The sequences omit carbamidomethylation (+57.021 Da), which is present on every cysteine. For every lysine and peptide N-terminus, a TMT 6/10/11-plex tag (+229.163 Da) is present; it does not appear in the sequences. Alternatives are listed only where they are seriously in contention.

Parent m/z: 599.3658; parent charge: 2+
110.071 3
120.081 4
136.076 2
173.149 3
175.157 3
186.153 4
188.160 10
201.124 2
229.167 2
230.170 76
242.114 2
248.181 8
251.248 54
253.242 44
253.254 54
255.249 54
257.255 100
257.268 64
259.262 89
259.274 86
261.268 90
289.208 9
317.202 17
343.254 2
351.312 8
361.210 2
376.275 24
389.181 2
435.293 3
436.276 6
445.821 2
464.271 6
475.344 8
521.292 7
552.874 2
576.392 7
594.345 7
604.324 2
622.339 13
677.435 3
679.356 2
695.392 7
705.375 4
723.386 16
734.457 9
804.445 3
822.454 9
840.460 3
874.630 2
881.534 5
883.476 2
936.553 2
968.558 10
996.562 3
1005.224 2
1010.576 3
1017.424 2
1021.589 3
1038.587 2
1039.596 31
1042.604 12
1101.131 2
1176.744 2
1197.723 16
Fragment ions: 120.081 -> imm. F; 230.170 -> intact tag; 289.208 -> a1; 317.202 -> b1; 376.275 -> y1; 436.276 -> a2; 464.271 -> b2; 475.344 -> y2; 521.292 -> b3; 576.392 -> y3; 594.345 -> a4; 604.324 -> b4-H2O; 622.339 -> b4; 677.435 -> y4; 695.392 -> a5; 705.375 -> b5-H2O; 723.386 -> b5; 734.457 -> y5; 804.445 -> b6-H2O; 822.454 -> b6; 881.534 -> y6; 1197.723 -> precursor
Proposed sequence: SFGTTVK [0.90]
Mods: only the fixed ones; Theoretical neutral mass: 1196.7171 Da; Mass error: -0.0 ppm; Cleavages seen: 6 of 6; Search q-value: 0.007; Protein's organism: Mytilus galloprovincialis; Measured neutral mass: 1196.717 Da

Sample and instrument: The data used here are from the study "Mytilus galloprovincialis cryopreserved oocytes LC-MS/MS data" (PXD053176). Species sampled: Mytilus galloprovincialis. The sample: material: oocytes; multiplexed conditions: seawater control, DMSO 1.5 M, ethylene glycol 1.5 M, each cryoprotectant with flash freezing or monitored slow freezing; fraction: 7. The peptides come from proteins digested with trypsin. Data were collected on LTQ Orbitrap Elite.